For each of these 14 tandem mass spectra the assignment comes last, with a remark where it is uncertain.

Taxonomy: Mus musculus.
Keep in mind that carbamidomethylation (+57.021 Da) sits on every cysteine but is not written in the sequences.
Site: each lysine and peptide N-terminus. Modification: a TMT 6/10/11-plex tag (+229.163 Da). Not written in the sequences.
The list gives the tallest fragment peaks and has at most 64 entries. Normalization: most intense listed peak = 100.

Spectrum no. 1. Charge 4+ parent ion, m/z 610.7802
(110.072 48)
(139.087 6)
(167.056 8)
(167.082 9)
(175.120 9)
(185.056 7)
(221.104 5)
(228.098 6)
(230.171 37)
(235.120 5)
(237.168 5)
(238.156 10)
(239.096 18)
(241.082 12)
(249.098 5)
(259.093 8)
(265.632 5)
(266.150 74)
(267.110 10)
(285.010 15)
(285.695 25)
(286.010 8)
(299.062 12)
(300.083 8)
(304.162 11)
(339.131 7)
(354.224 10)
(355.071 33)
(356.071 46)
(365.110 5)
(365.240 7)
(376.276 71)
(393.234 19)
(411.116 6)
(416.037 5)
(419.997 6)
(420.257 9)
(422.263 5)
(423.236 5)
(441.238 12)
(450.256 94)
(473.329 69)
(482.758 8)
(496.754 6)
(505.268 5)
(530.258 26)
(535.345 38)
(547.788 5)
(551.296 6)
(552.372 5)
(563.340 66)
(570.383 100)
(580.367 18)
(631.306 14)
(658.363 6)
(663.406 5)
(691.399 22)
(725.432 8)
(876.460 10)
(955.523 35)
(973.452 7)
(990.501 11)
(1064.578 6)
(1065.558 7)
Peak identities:
376.276	y1+ +K
473.329	y2+ +P
237.168	y2++
570.383	y3+ +P
285.695	y3++
354.224	y4++ +H
547.788	y7++ +EEE
393.234	b1+ +Y
450.256	b2+ +G
563.340	b3+ +L
691.399	b4+ +Q
552.372	y3-H2O+
365.240	a1+
422.263	a2+
535.345	a3+
663.406	a4+
235.120	internal HP
241.082	internal EE-H2O
249.098	internal EH-H2O
259.093	internal EE
267.110	internal EH
110.072	immonium H
230.171	cleaved tag
Candidate: YGLQDS[Phospho]DEEEEEHPPK 0.99
Calculated mass: 2439.0885 Da
Bonds covered: 9 of 15

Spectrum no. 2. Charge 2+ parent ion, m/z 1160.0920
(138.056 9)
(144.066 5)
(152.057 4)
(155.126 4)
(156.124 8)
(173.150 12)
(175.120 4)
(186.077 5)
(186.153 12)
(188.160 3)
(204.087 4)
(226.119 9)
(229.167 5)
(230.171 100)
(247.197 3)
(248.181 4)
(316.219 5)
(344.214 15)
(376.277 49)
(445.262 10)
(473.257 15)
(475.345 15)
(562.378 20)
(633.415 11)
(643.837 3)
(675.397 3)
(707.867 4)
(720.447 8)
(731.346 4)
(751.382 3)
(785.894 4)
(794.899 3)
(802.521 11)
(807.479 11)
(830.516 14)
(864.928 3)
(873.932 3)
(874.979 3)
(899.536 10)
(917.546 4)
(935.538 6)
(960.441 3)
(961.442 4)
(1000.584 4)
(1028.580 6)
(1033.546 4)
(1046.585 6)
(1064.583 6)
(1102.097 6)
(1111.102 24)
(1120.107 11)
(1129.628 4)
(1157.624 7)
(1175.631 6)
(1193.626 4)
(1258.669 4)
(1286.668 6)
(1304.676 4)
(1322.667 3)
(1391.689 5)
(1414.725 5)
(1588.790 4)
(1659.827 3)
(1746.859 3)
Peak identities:
376.277	y1+ +K
475.345	y2+ +V
562.378	y3+ +S
633.415	y4+ +A
720.447	y5+ +S
807.479	y6+ +S
935.538	y7+ +Q
1064.583	y8+ +E
1193.626	y9+ +E
1322.667	y10+ +E
344.214	b1+ +N
473.257	b2+ +E
830.516	b3+ +K
1391.689	y11-H3PO4+
874.979	y12-H3PO4++
899.536	b4-H3PO4+
1028.580	b5-H3PO4+
1157.624	b6-H3PO4+
1286.668	b7-H3PO4+
643.837	b7-H3PO4++
1414.725	b8-H3PO4+
707.867	b8-H3PO4++
751.382	b9-H3PO4++
1588.790	b10-H3PO4+
794.899	b10-H3PO4++
1659.827	b11-H3PO4+
1746.859	b12-H3PO4+
873.932	b12-H3PO4++
316.219	a1+
445.262	a2+
802.521	a3+
1111.102	precursor-H3PO4++
230.171	cleaved tag
Candidate: NEKS[Phospho]EEEQSSASVK 0.99
Calculated mass: 2318.1611 Da
Bonds covered: 13 of 13

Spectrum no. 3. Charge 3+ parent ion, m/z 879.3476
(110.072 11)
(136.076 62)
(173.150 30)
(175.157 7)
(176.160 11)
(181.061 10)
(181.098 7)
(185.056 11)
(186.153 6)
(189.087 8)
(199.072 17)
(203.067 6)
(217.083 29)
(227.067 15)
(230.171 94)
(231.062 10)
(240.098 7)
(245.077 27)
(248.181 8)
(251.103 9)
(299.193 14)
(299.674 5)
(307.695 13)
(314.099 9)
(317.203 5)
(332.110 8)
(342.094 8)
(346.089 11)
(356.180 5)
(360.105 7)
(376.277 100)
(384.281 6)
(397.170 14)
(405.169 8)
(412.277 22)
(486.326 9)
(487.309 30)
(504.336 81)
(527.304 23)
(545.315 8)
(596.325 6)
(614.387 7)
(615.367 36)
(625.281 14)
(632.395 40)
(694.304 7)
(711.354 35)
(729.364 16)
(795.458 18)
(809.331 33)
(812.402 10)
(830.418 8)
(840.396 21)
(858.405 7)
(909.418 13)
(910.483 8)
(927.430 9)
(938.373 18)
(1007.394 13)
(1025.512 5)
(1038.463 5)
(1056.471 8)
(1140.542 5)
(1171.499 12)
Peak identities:
376.277	y1+ +K
504.336	y2+ +Q
632.395	y3+ +Q
795.458	y4+ +Y
910.483	y5+ +D
1025.512	y6+ +D
1140.542	y7+ +D
397.170	b1+ +S[Phospho]
625.281	b3+ +LD
486.326	y2-H2O+
487.309	y2-NH3+
614.387	y3-H2O+
615.367	y3-NH3+
412.277	b2-H3PO4+
527.304	b3-H3PO4+
694.304	b4-H3PO4+
809.331	b5-H3PO4+
938.373	b6-H3PO4+
189.087	internal ES-CO
199.072	internal ES-H2O
203.067	internal DD-CO
217.083	internal ES
227.067	internal DE-H2O
231.062	internal DD
245.077	internal DE
314.099	internal DES-H2O
332.110	internal DES
342.094	internal DED-H2O
346.089	internal DDD
360.105	internal DED
136.076	immonium Y
230.171	cleaved tag
Candidate: S[Phospho]LDS[Phospho]DESEDEDDDYQQK 0.75 / S[Phospho]LDSDES[Phospho]EDEDDDYQQK 0.20
The peaks do not settle the modification site.

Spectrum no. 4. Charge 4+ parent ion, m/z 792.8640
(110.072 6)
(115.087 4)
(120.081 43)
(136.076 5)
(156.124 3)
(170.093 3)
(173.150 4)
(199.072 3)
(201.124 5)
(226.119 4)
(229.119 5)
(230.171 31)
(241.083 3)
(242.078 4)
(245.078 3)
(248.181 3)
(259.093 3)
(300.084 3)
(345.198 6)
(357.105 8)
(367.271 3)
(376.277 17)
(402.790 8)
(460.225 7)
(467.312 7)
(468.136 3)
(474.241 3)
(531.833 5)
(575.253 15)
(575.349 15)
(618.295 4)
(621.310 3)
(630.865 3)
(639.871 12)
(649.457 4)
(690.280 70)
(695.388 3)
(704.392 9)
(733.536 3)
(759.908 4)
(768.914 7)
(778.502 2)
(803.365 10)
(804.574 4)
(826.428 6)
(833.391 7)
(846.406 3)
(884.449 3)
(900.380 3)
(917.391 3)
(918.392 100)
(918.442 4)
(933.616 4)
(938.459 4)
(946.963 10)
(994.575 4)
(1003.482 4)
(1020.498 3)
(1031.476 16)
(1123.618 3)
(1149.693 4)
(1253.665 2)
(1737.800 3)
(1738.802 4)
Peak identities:
376.277	y1+ +K
733.536	y2+ +K
367.271	y2++
804.574	y3+ +A
402.790	y3++
933.616	y4+ +E
467.312	y4++
531.833	y5++ +E
1149.693	y6+ +S
575.349	y6++
639.871	y7++ +E
704.392	y8++ +E
768.914	y9++ +E
826.428	y10++ +D
345.198	b1+ +D
460.225	b2+ +D
575.253	b3+ +D
690.280	b4+ +D
803.365	b5+ +I
918.392	b6+ +D
1031.476	b7+ +L
630.865	y7-H2O++
695.388	y8-H2O++
759.908	y9-H2O++
946.963	y13-H3PO4++
1020.498	y14-H3PO4++
900.380	b6-H2O+
1003.482	a7+
201.124	internal DI-CO
229.119	internal DI
241.083	internal EE-H2O
245.078	internal DE
259.093	internal EE
120.081	immonium F
230.171	cleaved tag
Candidate: DDDDIDLFGS[Phospho]DDEEESEEAKK 0.99
Calculated mass: 3167.4164 Da
Bonds covered: 17 of 20

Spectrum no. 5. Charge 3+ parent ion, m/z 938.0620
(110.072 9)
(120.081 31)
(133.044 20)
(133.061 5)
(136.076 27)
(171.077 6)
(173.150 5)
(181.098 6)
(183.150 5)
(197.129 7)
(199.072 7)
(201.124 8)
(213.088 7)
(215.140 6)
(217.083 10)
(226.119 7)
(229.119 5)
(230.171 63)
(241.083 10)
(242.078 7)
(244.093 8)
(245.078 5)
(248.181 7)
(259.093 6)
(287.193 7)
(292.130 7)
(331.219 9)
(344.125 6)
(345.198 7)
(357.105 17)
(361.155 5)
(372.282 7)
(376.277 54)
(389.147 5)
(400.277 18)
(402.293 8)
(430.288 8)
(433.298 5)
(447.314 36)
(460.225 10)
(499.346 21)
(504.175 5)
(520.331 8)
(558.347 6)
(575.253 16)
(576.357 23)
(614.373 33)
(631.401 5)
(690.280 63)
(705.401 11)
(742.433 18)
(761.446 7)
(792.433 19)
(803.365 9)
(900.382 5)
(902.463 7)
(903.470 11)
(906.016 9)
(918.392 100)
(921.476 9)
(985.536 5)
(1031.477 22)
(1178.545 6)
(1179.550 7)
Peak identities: no assignments
Candidate: no reliable match

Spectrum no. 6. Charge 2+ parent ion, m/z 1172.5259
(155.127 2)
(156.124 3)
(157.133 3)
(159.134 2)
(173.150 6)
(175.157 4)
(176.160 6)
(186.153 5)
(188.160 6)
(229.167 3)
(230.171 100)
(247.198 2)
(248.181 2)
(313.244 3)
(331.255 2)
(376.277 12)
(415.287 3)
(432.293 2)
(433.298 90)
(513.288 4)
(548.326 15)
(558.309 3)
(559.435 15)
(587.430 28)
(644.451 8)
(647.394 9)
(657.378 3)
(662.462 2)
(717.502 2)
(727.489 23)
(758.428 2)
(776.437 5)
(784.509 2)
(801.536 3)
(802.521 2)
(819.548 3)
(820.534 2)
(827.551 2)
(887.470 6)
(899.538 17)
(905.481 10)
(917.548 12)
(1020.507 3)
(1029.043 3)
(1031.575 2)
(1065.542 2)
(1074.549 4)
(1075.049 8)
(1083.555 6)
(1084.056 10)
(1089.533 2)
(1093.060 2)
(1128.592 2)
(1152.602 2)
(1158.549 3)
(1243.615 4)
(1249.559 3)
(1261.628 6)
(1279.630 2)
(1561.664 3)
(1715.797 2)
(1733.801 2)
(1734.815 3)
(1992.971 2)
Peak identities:
376.277	y1+ +K
433.298	y2+ +G
548.326	y3+ +D
647.394	y4+ +V
776.437	y5+ +E
905.481	y6+ +E
1020.507	y7+ +D
587.430	b1+ +K
644.451	b2+ +G
415.287	y2-H2O+
758.428	y5-H2O+
887.470	y6-H2O+
1089.533	y8-H3PO4+
1249.559	y9-H3PO4+
727.489	b3-H3PO4+
784.509	b4-H3PO4+
899.538	b5-H3PO4+
559.435	a1+
230.171	cleaved tag
Candidate: KGT[Phospho]GDCS[Phospho]DEEVDGK 0.99
Calculated mass: 2343.0311 Da
Bonds covered: 9 of 13

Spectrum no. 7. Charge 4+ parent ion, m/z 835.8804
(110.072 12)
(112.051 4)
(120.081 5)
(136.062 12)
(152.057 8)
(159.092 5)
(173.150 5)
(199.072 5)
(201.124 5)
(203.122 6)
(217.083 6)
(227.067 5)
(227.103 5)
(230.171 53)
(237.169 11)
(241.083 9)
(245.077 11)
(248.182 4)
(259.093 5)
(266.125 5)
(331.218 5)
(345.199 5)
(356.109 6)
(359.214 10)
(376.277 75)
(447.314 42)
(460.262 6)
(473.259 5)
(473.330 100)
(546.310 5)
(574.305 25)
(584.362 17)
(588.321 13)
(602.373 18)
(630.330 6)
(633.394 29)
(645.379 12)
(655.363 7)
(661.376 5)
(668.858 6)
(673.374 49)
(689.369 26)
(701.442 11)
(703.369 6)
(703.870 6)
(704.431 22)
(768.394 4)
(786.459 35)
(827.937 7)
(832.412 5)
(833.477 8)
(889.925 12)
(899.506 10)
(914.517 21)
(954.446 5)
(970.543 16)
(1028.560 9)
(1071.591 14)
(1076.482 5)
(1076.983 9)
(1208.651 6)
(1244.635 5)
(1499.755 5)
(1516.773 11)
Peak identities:
376.277	y1+ +K
473.330	y2+ +P
237.169	y2++
602.373	y3+ +E
701.442	y4+ +V
359.214	b1+ +E
460.262	b2+ +T
588.321	b3+ +Q
689.369	b4+ +T
899.506	b6+ +PL
970.543	b7+ +A
1071.591	b8+ +T
1208.651	b9+ +H
668.858	b10++ +Q
584.362	y3-H2O+
703.369	b11-H3PO4++
832.412	b13-H3PO4++
889.925	b14-H3PO4++
954.446	b15-H3PO4++
1076.482	b17-H3PO4++
331.218	a1+
661.376	a4+
217.083	internal ED-CO
227.067	internal ED-H2O
227.103	internal EP
241.083	internal EE-H2O
245.077	internal ED
259.093	internal EE
266.125	internal HQ
110.072	immonium H
230.171	cleaved tag
703.870	b11-H3PO4++ iso1
1076.983	b17-H3PO4++ iso1
Candidate: ETQTPLATHQS[Phospho]EEDEEDEEMVEPK with an M+1 precursor 0.99
Calculated mass: 3338.4791 Da
Bonds covered: 13 of 23

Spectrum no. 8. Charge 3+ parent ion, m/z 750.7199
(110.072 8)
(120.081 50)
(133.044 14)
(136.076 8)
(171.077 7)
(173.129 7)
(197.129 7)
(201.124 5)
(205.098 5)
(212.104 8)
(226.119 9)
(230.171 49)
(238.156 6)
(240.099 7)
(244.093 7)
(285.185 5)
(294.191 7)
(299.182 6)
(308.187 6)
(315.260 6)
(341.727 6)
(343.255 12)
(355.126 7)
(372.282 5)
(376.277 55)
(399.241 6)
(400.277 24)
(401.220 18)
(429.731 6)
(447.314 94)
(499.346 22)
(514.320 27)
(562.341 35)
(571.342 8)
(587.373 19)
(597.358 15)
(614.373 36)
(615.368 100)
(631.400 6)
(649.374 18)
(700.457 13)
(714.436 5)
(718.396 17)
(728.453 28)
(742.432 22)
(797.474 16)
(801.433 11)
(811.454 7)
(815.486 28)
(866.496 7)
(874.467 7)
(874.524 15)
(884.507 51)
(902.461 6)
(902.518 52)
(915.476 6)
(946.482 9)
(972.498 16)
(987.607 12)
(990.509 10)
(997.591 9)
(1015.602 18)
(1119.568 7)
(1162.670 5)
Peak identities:
376.277	y1+ +K
447.314	y2+ +A
562.341	y3+ +D
649.374	y4+ +S
343.255	b1+ +L
400.277	b2+ +G
514.320	b3+ +N
615.368	b4+ +T
728.453	b5+ +I
815.486	b6+ +S
902.518	b7+ +S
1015.602	b8+ +L
1162.670	b9+ +F
718.396	y5-H3PO4+
990.509	y9-H3PO4+
597.358	b4-H2O+
797.474	b6-H2O+
884.507	b7-H2O+
997.591	b8-H2O+
315.260	a1+
372.282	a2+
587.373	a4+
700.457	a5+
874.524	a7+
987.607	a8+
173.129	internal IS-CO
201.124	internal IS
205.098	internal FG
120.081	immonium F
230.171	cleaved tag
Candidate: LGNTISSLFGGGTS[Phospho]SDAK 0.85 / LGNTISSLFGGGT[Phospho]SSDAK 0.05
The peaks do not settle the modification site.
Calculated mass: 2249.1346 Da
Bonds covered: 13 of 17

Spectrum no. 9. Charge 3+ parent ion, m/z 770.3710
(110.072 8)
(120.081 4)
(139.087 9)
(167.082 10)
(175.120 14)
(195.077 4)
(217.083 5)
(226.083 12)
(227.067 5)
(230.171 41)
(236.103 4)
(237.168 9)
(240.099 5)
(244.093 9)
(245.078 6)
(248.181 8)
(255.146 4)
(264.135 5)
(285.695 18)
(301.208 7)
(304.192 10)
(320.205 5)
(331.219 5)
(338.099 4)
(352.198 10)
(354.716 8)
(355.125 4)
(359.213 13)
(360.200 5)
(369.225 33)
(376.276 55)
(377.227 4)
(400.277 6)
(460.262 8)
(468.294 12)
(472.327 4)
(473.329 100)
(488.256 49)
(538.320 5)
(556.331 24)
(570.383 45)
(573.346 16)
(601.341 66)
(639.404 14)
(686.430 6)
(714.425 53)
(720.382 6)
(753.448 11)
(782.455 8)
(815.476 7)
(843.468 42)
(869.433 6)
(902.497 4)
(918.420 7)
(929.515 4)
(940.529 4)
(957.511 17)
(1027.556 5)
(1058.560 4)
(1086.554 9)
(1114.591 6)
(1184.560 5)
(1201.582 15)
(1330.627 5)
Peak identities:
376.276	y1+ +K
473.329	y2+ +P
237.168	y2++
570.383	y3+ +P
285.695	y3++
359.213	b1+ +E
488.256	b2+ +E
601.341	b3+ +L
714.425	b4+ +L
843.468	b5+ +E
957.511	b6+ +N
1086.554	b7+ +E
1201.582	b8+ +D
1330.627	b9+ +E
639.404	y4-H3PO4+
320.205	y4-H3PO4++
753.448	y5-H3PO4+
377.227	y5-H3PO4++
1184.560	b8-NH3+
331.219	a1+
460.262	a2+
573.346	a3+
686.430	a4+
815.476	a5+
929.515	a6+
1058.560	a7+
217.083	internal ED-CO
226.083	internal EN-H2O
227.067	internal ED-H2O
244.093	internal EN
245.078	internal ED
230.171	cleaved tag
Candidate: EELLENEDEQNS[Phospho]PPK 0.99
Calculated mass: 2308.0877 Da
Bonds covered: 12 of 14

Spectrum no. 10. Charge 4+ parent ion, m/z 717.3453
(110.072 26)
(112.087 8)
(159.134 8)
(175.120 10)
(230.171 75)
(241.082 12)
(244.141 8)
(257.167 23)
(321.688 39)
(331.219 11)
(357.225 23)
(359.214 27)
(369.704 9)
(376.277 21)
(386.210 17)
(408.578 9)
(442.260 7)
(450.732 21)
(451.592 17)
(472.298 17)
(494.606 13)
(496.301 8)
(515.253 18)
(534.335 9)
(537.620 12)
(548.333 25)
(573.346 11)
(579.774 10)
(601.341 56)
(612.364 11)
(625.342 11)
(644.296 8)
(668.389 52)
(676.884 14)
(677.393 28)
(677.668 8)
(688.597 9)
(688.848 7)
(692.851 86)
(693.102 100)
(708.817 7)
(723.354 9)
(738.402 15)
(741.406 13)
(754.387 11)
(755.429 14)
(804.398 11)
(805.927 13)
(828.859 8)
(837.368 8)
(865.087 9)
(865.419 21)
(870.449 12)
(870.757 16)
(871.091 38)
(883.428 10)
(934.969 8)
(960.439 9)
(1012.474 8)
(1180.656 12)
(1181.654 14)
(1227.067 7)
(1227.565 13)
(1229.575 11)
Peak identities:
175.120	y1+ +R
359.214	b1+ +E
472.298	b2+ +L
601.341	b3+ +E
738.402	b4+ +H
369.704	b4++
548.333	b5++ +K
612.364	b6++ +Q
408.578	b6+++
676.884	b7++ +E
451.592	b7+++
741.406	b8++ +E
494.606	b8+++
805.927	b9++ +E
537.620	b9+++
870.449	b10++ +E
934.969	b11++ +E
244.141	y2-H3PO4+
357.225	y3-H3PO4+
257.167	y4-H3PO4++
321.688	y5-H3PO4++
386.210	y6-H3PO4++
450.732	y7-H3PO4++
515.253	y8-H3PO4++
579.774	y9-H3PO4++
644.296	y10-H3PO4++
708.817	y11-H3PO4++
837.368	y13-H3PO4++
331.219	a1+
573.346	a3+
692.851	precursor-H3PO4++++
110.072	immonium H
112.087	immonium R-NH3
230.171	cleaved tag
693.102	precursor-H3PO4++++ iso1
Candidate: ELEHKQEEEEEEEERLS[Phospho]R 0.99
Calculated mass: 2865.3435 Da
Bonds covered: 12 of 17

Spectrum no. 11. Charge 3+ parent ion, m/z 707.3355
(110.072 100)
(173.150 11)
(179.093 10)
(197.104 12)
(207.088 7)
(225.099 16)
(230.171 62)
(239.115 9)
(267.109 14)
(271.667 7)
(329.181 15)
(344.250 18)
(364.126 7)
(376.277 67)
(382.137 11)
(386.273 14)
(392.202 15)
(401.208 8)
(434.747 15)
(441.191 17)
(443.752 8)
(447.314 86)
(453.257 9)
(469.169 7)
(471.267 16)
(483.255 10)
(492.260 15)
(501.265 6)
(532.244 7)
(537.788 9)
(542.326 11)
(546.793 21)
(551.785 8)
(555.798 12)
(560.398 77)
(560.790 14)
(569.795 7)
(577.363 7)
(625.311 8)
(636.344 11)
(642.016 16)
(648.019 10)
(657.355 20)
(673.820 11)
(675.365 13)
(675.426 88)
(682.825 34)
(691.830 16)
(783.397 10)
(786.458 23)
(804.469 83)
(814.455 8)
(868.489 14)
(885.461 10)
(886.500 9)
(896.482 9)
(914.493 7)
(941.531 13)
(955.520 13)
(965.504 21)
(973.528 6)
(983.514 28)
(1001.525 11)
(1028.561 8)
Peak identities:
376.277	y1+ +K
447.314	y2+ +A
560.398	y3+ +L
675.426	y4+ +D
804.469	y5+ +E
941.531	y6+ +H
471.267	y6++
1028.561	y7+ +S
386.273	b1+ +R
786.458	y5-H2O+
542.326	b3-H3PO4+
271.667	b3-H3PO4++
657.355	b4-H3PO4+
329.181	b4-H3PO4++
441.191	b6-H3PO4++
197.104	internal SH-CO
207.088	internal SH-H2O
225.099	internal SH
239.115	internal HE-CO
267.109	internal HE
364.126	internal HED-H2O
382.137	internal HED
469.169	internal SHED
110.072	immonium H
230.171	cleaved tag
Candidate: RSS[Phospho]DGS[Phospho]LSHEDLAK 0.50 / RS[Phospho]SDGS[Phospho]LSHEDLAK 0.20 / RSS[Phospho]DGSLS[Phospho]HEDLAK 0.20 / RS[Phospho]SDGSLS[Phospho]HEDLAK 0.10
The peaks do not settle the modification site.

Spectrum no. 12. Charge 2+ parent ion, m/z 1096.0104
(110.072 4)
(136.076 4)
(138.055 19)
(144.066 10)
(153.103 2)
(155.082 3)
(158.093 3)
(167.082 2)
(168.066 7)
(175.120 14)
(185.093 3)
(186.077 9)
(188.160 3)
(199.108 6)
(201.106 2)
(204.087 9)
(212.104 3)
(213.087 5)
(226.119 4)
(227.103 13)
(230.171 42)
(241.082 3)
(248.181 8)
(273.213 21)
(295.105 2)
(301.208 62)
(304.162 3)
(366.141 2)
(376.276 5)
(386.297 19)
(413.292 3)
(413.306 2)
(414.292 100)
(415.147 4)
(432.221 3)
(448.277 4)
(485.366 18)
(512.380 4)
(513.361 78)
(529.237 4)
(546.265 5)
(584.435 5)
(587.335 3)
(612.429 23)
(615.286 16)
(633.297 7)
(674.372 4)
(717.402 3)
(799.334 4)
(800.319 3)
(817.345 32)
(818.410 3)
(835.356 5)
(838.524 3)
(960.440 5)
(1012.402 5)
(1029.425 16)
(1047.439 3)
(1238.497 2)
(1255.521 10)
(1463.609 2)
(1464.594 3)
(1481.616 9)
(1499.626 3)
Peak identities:
175.120	y1+ +R
304.162	y2+ +E
432.221	y3+ +Q
546.265	y4+ +N
633.297	y5+ +S
301.208	b1+ +A
414.292	b2+ +L
513.361	b3+ +V
612.429	b4+ +V
838.524	b6+ +PE
158.093	y1-NH3+
529.237	y4-NH3+
615.286	y5-H2O+
817.345	y7-H3PO4+
1029.425	y9-H3PO4+
1255.521	y11-H3PO4+
1481.616	y13-H3PO4+
273.213	a1+
386.297	a2+
485.366	a3+
584.435	a4+
185.093	internal PD-CO
199.108	internal PE-CO
213.087	internal PD
227.103	internal PE
230.171	cleaved tag
Candidate: ALVVPEPEPDS[Phospho]DSNQER 0.50 / ALVVPEPEPDSDS[Phospho]NQER 0.50
The peaks do not settle the modification site.

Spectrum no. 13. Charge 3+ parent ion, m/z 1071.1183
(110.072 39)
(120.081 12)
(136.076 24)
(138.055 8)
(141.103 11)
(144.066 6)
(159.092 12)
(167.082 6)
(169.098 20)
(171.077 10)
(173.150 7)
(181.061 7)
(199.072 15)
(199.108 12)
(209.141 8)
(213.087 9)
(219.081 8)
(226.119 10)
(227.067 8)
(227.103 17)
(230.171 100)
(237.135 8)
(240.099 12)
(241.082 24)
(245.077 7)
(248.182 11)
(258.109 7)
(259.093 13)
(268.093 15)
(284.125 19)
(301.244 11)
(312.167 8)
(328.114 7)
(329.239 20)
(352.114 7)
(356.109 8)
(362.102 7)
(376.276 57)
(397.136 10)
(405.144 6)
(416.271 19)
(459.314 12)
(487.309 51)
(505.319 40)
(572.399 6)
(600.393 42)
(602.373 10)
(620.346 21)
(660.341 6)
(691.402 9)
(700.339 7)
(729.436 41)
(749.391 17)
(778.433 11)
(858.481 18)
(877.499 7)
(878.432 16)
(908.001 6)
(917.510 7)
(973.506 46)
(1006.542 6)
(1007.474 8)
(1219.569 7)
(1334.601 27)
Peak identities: no assignments
Candidate: unknown

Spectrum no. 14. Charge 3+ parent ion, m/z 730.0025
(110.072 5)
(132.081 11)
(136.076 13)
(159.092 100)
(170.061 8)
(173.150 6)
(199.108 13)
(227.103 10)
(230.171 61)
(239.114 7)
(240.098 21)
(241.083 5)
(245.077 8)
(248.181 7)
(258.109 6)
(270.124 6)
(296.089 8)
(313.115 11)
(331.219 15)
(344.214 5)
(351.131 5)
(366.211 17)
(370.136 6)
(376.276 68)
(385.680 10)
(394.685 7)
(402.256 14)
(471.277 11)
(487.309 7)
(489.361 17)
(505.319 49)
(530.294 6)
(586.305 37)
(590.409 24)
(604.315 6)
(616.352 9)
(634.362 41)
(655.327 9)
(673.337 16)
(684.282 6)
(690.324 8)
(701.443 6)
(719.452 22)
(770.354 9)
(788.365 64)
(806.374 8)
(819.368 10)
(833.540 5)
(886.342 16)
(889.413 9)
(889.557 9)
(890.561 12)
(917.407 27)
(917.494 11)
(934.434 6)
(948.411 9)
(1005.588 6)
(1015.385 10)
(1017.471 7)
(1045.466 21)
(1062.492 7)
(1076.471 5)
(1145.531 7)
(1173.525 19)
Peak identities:
376.276	y1+ +K
505.319	y2+ +E
634.362	y3+ +E
366.211	y4++ +P
917.494	y5+ +W
331.219	b1+ +T
402.256	b2+ +A
684.282	b4+ +S[Phospho]D
886.342	b6+ +SD
1015.385	b7+ +E
487.309	y2-H2O+
616.352	y3-H2O+
471.277	b3-H3PO4+
586.305	b4-H3PO4+
673.337	b5-H3PO4+
788.365	b6-H3PO4+
917.407	b7-H3PO4+
1045.466	b8-H3PO4+
1173.525	b9-H3PO4+
199.108	internal PE-CO
227.103	internal PE
240.098	internal EQ-H2O
245.077	internal DE
258.109	internal EQ
159.092	immonium W
230.171	cleaved tag
Candidate: TAS[Phospho]DSDEQQWPEEK 0.75 / TASDS[Phospho]DEQQWPEEK 0.25
The peaks do not settle the modification site.